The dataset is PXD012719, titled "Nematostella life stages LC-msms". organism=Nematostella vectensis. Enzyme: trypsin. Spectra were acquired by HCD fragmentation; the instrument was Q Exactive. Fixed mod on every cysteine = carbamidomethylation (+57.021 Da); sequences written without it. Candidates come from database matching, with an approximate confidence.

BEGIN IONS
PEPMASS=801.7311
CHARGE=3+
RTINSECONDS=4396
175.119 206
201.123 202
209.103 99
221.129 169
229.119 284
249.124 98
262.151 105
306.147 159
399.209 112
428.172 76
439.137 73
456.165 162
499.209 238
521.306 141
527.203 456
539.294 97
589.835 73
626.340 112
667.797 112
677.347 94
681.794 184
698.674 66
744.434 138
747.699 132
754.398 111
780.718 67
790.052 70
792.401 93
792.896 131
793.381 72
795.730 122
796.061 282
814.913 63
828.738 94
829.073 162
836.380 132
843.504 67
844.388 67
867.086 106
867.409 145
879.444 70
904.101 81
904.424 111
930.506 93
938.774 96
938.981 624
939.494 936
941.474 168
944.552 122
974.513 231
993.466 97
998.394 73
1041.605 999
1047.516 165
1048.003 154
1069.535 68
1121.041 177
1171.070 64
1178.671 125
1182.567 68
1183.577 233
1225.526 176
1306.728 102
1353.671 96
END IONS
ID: CGTHAPGWMVGAHPTVAQGLVTR
Posterior probability: 85%
Runners-up: something unlisted (15%)
Mods: only the fixed ones
Elemental formula: C104H163N33O29S2
Matched intensity: 41%
Bonds covered: 10 of 22
Measured neutral mass: 2402.171 Da
Identified fragments: 175.119 = y1 | 744.434 = y7 | 843.504 = y8 | 944.552 = y9 | 1041.605 = y10 | 521.306 = y10++ | 1178.671 = y11 | 589.835 = y11++ | 1306.728 = y13 | 974.513 = y19++ | 456.165 = b4 | 527.203 = b5 | 998.394 = b9 | 1225.526 = b12 | 681.794 = b13++ | 428.172 = a4 | 499.209 = a5 | 795.730 = prec-H2O+++ | 796.061 = prec-NH3+++ | 201.123 = internal TV | 209.103 = internal HA